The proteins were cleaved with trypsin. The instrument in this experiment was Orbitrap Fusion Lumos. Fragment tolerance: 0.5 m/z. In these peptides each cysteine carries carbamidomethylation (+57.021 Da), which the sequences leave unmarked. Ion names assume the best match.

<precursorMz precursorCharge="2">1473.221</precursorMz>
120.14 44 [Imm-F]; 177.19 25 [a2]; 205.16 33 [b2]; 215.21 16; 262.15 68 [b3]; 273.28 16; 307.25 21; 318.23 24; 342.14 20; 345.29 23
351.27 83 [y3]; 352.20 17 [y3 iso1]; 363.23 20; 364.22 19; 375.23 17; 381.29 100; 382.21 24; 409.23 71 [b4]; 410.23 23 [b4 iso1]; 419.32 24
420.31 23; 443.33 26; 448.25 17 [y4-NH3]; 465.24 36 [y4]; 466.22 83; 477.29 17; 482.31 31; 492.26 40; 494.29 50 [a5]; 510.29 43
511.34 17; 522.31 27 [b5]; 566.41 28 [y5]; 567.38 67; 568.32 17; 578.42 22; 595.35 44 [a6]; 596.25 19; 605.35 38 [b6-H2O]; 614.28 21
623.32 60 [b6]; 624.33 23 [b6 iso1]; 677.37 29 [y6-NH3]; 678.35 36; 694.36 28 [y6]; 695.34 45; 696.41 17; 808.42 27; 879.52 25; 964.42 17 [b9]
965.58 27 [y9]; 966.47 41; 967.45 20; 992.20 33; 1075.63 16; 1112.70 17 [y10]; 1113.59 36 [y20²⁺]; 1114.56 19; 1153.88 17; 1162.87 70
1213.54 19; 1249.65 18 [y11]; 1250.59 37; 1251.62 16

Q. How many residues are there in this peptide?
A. Residues: 27.

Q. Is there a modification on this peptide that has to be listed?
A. No, nothing to report.

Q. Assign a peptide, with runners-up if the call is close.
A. GFGFITPEDGSKDVFVHFSAIQTNGFK (confidence 0.99)

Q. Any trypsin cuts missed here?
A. missed=1; after K12.